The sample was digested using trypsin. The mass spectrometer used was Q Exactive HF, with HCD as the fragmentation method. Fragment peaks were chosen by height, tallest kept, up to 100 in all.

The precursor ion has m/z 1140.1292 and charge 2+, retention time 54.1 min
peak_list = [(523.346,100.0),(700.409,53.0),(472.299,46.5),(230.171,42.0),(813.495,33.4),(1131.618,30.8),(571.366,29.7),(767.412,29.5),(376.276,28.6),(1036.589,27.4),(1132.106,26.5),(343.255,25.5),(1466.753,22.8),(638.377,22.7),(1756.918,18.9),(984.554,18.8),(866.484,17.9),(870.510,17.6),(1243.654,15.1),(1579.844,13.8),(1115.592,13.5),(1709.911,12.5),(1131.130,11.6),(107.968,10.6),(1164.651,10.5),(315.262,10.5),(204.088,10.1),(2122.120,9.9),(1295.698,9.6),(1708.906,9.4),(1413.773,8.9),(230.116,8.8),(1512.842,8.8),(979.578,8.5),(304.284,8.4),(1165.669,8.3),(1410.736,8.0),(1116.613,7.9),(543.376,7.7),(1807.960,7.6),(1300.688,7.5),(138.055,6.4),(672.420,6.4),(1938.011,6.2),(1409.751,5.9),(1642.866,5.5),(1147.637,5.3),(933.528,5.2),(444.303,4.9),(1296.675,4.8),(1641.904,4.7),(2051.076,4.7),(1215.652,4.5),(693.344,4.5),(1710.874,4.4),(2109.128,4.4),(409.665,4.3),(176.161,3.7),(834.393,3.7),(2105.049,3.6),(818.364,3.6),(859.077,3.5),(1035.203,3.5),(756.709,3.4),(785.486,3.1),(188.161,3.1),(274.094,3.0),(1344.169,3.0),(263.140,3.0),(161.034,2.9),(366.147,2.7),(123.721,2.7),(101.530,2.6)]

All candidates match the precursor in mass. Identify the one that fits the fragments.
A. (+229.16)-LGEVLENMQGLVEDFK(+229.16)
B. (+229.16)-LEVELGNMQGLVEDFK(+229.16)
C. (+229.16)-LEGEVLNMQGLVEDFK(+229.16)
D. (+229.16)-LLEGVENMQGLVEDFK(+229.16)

Pick B, (+229.16)-LEVELGNMQGLVEDFK(+229.16). Matches (b and y ions) = 20 for A, 28 for B, 22 for C and 20 for D.

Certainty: near certain, 99%
Peak identities: {"523.346": "y2", "700.409": "b4", "472.299": "b2", "230.171": "intact tag", "813.495": "b5", "1131.618": "prec-NH3 2+", "571.366": "b3", "767.412": "y4", "376.276": "y1", "1036.589": "y7", "343.255": "b1", "1466.753": "y11", "638.377": "y3", "1756.918": "b14", "984.554": "b7", "866.484": "y5", "870.510": "b6", "1243.654": "b9", "1579.844": "y12", "1115.592": "b8", "1709.911": "y13 iso1", "1131.130": "prec-H2O 2+", "1164.651": "y8", "315.262": "a1", "1295.698": "y9", "1708.906": "y13", "1413.773": "b11", "1512.842": "b12", "979.578": "y6", "543.376": "a3", "1807.960": "y14", "1300.688": "b10", "672.420": "a4", "1409.751": "y10", "1147.637": "y8-NH3", "444.303": "a2", "1641.904": "b13"}